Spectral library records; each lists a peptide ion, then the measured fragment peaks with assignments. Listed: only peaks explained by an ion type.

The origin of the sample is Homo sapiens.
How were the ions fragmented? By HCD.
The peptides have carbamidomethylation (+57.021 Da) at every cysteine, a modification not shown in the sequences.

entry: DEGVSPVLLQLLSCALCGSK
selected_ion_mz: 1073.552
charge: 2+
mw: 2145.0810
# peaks
m/z:129.102 | relInt:16 | label:y1-H2O
m/z:169.133 | relInt:24 | label:internal PV-CO
m/z:185.091 | relInt:11 | label:internal SP
m/z:197.128 | relInt:32 | label:internal PV
m/z:217.082 | relInt:15 | label:a2
m/z:244.129 | relInt:16 | label:internal GVS
m/z:245.076 | relInt:52 | label:b2
m/z:284.159 | relInt:27 | label:internal VSP
m/z:291.166 | relInt:26 | label:y3
m/z:302.097 | relInt:100 | label:b3
m/z:310.212 | relInt:38 | label:internal PVL
m/z:355.234 | relInt:13 | label:internal LLQ
m/z:373.171 | relInt:25 | label:a4
m/z:397.245 | relInt:23 | label:internal SPVL
m/z:401.165 | relInt:21 | label:b4
m/z:423.295 | relInt:11 | label:internal PVLL
m/z:432.191 | relInt:12 | label:internal LSCA
m/z:451.195 | relInt:49 | label:y4
m/z:468.317 | relInt:12 | label:internal LLQL
m/z:488.194 | relInt:21 | label:b5
m/z:551.353 | relInt:16 | label:internal PVLLQ
m/z:564.280 | relInt:32 | label:y5
m/z:635.319 | relInt:22 | label:y6
m/z:795.347 | relInt:28 | label:y7
m/z:882.379 | relInt:58 | label:y8
m/z:995.465 | relInt:57 | label:y9
m/z:1108.544 | relInt:60 | label:y10
m/z:1219.577 | relInt:26 | label:y11-NH3
m/z:1236.603 | relInt:54 | label:y11
m/z:1349.690 | relInt:35 | label:y12
m/z:1462.762 | relInt:37 | label:y13
m/z:1658.893 | relInt:36 | label:y15
END
Chance of being right: 0.99